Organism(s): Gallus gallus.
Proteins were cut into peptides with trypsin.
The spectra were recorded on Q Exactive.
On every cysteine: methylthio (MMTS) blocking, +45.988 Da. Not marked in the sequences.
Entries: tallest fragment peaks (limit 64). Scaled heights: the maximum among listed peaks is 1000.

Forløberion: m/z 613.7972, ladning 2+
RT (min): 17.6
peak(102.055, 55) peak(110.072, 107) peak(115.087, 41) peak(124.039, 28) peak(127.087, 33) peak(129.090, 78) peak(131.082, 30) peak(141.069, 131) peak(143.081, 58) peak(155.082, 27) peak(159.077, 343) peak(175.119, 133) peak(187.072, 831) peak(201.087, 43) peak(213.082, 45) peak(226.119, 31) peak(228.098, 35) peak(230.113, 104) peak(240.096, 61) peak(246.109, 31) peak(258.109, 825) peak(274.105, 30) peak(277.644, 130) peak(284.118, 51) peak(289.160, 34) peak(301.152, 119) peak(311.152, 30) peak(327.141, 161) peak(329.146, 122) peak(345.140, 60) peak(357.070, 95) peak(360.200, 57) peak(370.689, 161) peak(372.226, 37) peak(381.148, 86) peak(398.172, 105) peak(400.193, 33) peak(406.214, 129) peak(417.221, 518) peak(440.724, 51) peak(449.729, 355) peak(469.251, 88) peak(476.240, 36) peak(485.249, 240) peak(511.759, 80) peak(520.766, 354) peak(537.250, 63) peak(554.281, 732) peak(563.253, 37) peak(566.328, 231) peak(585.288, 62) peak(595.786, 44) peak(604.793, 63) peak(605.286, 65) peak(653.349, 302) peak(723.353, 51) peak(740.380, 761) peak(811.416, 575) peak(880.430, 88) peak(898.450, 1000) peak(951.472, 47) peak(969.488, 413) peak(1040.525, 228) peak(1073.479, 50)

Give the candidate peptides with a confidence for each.
DAASAHSLNANR
Conf.: 0.99

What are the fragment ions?
110.072 immonium H, 115.087 AA-CO internal, 143.081 AA internal, 159.077 a2, 175.119 y1, 187.072 b2, 230.113 a3, 240.096 b3-H2O, 258.109 b3, 289.160 y2, 301.152 AASA internal, 345.140 b4, 360.200 y3, 406.214 y7++, 476.240 y9-H2O++, 485.249 y9++, 511.759 y10-H2O++, 520.766 y10++, 604.793 prec-H2O++, 605.286 prec-NH3++, 811.416 y7, 951.472 y9-H2O, 969.488 y9, 1040.525 y10